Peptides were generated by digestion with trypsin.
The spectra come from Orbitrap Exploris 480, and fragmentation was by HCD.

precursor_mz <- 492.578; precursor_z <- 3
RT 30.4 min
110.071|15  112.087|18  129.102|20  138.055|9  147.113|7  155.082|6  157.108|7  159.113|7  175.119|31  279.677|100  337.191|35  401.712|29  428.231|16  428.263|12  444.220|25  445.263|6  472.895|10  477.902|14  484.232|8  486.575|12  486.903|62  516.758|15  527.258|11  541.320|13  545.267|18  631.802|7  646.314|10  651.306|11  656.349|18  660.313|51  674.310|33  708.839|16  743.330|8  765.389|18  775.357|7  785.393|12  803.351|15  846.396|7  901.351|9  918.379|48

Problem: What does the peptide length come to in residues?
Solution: The peptide is 12 residues long.

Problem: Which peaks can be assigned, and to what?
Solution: 175.119 -> y1 +R | 445.263 -> y3 +NR | 279.677 -> y4++ +I | 337.191 -> y5++ +D | 401.712 -> y6++ +E | 516.758 -> y8++ +TE | 631.802 -> y10++ +TE | 660.313 -> y11++ +G | 444.220 -> b4 | 545.267 -> b5 +T | 674.310 -> b6 +E | 803.351 -> b7 +E | 918.379 -> b8 +D | 651.306 -> b11++ +INR | 157.108 -> y1-H2O | 541.320 -> y4-NH3 | 656.349 -> y5-NH3 | 785.393 -> y6-NH3 | 527.258 -> b5-H2O | 901.351 -> b8-NH3 | 646.314 -> a6 | 775.357 -> a7 | 486.575 -> precursor-H2O+++ | 486.903 -> precursor-NH3+++ | 112.087 -> Imm-R-NH3

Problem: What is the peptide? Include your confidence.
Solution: RGTETEEDINRR, confident, 99%

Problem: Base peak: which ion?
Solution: The peak at m/z 279.677 comes from y4++, that is, the last 4 residues (INRR), charge 2+.

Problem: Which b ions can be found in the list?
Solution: b4, b5, b6, b7, b8 and b11.

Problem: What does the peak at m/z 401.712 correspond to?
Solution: You are looking at y6++ at m/z 401.712, which corresponds to the last 6 residues (EDINRR), charge 2+.

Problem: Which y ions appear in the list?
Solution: y1, y3, y4, y5, y6, y8, y10 and y11.